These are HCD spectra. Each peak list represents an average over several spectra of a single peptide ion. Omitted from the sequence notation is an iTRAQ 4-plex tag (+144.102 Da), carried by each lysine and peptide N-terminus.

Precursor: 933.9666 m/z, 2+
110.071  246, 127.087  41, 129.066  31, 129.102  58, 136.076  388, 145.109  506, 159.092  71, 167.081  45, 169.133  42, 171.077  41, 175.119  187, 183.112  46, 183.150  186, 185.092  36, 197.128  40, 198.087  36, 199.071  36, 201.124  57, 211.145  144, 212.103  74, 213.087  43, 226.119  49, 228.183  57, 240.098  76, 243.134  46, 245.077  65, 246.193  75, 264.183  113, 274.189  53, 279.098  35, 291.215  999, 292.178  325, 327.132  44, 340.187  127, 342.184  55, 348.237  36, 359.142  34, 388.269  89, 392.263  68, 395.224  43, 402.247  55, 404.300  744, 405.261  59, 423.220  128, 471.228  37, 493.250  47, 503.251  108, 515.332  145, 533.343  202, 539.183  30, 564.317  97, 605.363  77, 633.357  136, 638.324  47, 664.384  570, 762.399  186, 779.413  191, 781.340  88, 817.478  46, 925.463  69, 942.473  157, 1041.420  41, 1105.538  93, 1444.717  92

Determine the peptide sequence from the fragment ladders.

Precursor m/z = 933.9666, charge = 2+, neutral mass = 1865.919 Da.

y series, C-terminal end first, starting from the mass of water plus a proton (19.018):
y1 291.215: +272.197 = K(+144.10)
y2 404.300: +113.085 = L/I
y3 533.343: +129.043 = E
y4 664.384: +131.041 = M
y5 779.413: +115.029 = D
y6 942.473: +163.060 = Y
y7 1105.538: +163.065 = Y
y? 1444.717: +339.179 = a gap that this step does not resolve
MH+ exceeds the last y ion by 422.21, corresponding to maybe D + Y, or F + M, after taking off the terminal +144.10; order not shown

Reading from the N-terminal end, the b series starts at a proton (1.007):
b1 292.178: +291.171 = F with the terminal +144.10
b2 423.220: +131.042 = M
b4 633.357: +210.137 = maybe L/I + P; order not shown
b5 762.399: +129.042 = E
b6 925.463: +163.064 = Y

Partial sequence: FM(210.137 Da)EYYDMELK. L is written for L/I.

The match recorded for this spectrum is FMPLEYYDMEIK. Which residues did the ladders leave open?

- PL: calculated 210.137, observed 210.137
Its calculated mass is 1865.919 Da, and the precursor gives 1865.919.

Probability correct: 99%
What each peak is: 136.076 -> imm Y, 145.109 -> whole tag, 183.150 -> int PL-CO, 211.145 -> int PL, 243.134 -> int LE, 264.183 -> a1, 274.189 -> y1-NH3, 279.098 -> int YD, 291.215 -> y1, 292.178 -> b1, 327.132 -> int YY, 340.187 -> int PLE, 342.184 -> int MPL, 395.224 -> a2, 404.300 -> y2, 423.220 -> b2, 471.228 -> int MPLE, 503.251 -> int PLEY, 515.332 -> y3-H2O, 533.343 -> y3, 539.183 -> int YDME, 605.363 -> a4, 633.357 -> b4, 664.384 -> y4, 762.399 -> b5, 779.413 -> y5, 781.340 -> int PLEYYD, 925.463 -> b6, 942.473 -> y6, 1105.538 -> y7, 1444.717 -> y10